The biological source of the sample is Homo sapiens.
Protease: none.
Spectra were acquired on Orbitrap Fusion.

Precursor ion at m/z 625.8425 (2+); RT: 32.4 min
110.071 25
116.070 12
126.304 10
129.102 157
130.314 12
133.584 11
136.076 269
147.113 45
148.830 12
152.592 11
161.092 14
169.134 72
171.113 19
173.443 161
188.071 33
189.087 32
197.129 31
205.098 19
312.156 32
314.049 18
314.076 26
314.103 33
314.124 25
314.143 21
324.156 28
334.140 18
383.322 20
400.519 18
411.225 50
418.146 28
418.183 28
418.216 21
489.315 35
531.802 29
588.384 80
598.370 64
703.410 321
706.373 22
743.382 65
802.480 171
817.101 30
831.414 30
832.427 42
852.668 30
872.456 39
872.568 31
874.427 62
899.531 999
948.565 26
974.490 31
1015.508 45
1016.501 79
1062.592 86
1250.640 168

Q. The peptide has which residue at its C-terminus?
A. Arginine (R)

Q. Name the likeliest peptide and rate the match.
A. STYPVDVVKSR 0.99

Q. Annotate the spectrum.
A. Y immonium = 136.076 | a2 = 161.092 | internal-PV-CO = 169.134 | b2 = 189.087 | internal-PV = 197.129 | internal-PVD = 312.156 | a3 = 324.156 | b3-H2O = 334.140 | internal-PVDV = 411.225 | y4 = 489.315 | y9++ = 531.802 | y5 = 588.384 | y6 = 703.410 | y7 = 802.480 | y8 = 899.531 | y9 = 1062.592

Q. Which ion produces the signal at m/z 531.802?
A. Ion: y9++. m/z: 531.802. Corresponds to the last 9 residues (YPVDVVKSR), charge 2+.

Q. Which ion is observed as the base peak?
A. That's y8 at m/z 899.531, in other words the last 8 residues (PVDVVKSR), charge 1+.

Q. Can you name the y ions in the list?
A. y4, y5, y6, y7, y8 and y9.

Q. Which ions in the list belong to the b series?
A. b2.